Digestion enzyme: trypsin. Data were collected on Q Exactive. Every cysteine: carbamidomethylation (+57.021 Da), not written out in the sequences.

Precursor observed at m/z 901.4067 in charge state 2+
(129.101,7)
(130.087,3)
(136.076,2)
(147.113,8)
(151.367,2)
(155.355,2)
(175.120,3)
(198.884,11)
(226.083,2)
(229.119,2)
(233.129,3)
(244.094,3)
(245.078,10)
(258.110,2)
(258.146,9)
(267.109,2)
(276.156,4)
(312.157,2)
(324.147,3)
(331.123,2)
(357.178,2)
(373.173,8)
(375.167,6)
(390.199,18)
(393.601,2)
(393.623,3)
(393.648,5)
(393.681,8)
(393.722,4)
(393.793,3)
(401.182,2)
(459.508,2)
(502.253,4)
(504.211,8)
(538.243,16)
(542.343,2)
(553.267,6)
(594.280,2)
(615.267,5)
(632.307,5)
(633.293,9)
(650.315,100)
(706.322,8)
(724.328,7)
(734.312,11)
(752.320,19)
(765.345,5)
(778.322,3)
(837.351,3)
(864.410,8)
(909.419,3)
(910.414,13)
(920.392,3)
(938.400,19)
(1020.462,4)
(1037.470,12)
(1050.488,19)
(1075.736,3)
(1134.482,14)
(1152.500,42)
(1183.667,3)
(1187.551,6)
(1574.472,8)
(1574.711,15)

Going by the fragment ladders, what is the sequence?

The precursor has m/z 901.4067 and charge 2+, which gives a neutral mass of 1800.799 Da.

Reading from the C-terminal end, the y series starts at water plus a proton (19.018):
y1 147.113: +128.095 = K
y2 276.156: +129.043 = E
y3 390.199: +114.043 = N
y4 553.267: +163.068 = Y
y5 650.315: +97.048 = P
y6 765.345: +115.030 = D
y7 864.410: +99.065 = V
y8 1050.488: +186.078 = W
y9 1187.551: +137.063 = H
Difference between MH+ and the last y ion: 614.26 = a stretch that the mass alone does not identify

b series | from N-terminus | start H+ (1.007):
b2 245.078: +244.071 = maybe D + E, or M(+15.99) + P; order not shown
b? 615.267: +370.189 = a stretch that the mass alone does not identify
b? 752.320: +137.053 = H
b? 938.400: +186.080 = W
b? 1037.470: +99.070 = V
b? 1152.500: +115.030 = D

That gives <gap 244.071><gap 370.189>HWVDPYNEK; these steps do not settle the rest.

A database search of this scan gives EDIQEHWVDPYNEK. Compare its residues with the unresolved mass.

The gap of 244.071 is ED, calculated 244.070.
The gap of 370.189 is IQE, calculated 370.185.
Whole peptide: calculated 1800.795 Da, measured 1800.799.

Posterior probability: 99%
Annotated peaks:
- y1-H2O, 129.101
- y1-NH3, 130.087
- immonium Y, 136.076
- y1, 147.113
- internal-NE-H2O, 226.083
- internal-DI, 229.119
- internal-NE, 244.094
- b2, 245.078
- internal-QE, 258.110
- y2-H2O, 258.146
- internal-EH, 267.109
- y2, 276.156
- internal-VDP, 312.157
- internal-HW, 324.147
- internal-DIQ, 357.178
- y3-NH3, 373.173
- internal-PYN, 375.167
- y3, 390.199
- internal-WVD, 401.182
- internal-PYNE, 504.211
- internal-HWVD, 538.243
- y4, 553.267
- y9^2, 594.280
- b5, 615.267
- y5-H2O, 632.307
- y5-NH3, 633.293
- y5, 650.315
- a6, 724.328
- b6-H2O, 734.312
- b6, 752.320
- y6, 765.345
- y7, 864.410
- b7-H2O, 920.392
- b7, 938.400
- b8, 1037.470
- y8, 1050.488
- b9-H2O, 1134.482
- b9, 1152.500
- y9, 1187.551